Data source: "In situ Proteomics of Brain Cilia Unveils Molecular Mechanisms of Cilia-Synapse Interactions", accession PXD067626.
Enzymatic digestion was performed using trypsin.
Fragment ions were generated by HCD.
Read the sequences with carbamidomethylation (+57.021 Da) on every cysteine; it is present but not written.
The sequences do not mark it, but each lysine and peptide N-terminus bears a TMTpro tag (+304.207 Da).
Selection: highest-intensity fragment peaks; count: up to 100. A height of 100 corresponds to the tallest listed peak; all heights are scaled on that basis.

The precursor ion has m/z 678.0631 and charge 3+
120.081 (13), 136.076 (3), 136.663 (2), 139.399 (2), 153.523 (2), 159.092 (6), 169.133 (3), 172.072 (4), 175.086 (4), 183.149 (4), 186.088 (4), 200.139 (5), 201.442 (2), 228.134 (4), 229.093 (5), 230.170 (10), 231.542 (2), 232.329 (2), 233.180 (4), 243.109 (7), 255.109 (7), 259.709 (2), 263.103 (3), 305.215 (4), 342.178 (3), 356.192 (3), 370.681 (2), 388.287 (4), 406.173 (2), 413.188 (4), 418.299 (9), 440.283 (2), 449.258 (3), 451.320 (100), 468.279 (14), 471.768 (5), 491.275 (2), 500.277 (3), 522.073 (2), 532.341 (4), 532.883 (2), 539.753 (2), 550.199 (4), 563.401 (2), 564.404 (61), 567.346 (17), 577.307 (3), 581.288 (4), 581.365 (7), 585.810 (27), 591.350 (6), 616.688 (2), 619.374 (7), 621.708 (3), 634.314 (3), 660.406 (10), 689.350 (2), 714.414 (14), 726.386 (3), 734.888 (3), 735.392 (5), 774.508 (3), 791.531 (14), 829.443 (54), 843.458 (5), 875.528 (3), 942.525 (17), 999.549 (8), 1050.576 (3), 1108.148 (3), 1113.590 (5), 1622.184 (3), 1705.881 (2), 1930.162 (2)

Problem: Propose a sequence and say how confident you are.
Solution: YVFDLGNGANLIK
Conf.: 99%

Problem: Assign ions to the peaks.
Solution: imm F 120.081, imm Y 136.076, int. GN 172.072, int. AN 186.088, int. NL-CO 200.139, int. NL 228.134, int. GNG 229.093, int. NGA 243.109, int. FD 263.103, tag ion 305.215, int. LGNG 342.178, int. GANL 356.192, a1 440.283, y1 451.320, b1 468.279, y2 564.404, b2 567.346, b3 714.414, y4-NH3 774.508, y4 791.531, b4 829.443, b5 942.525, b6 999.549, b7 1113.590

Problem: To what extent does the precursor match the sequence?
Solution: m/z (calc) = 678.0623; error = +1.2 ppm.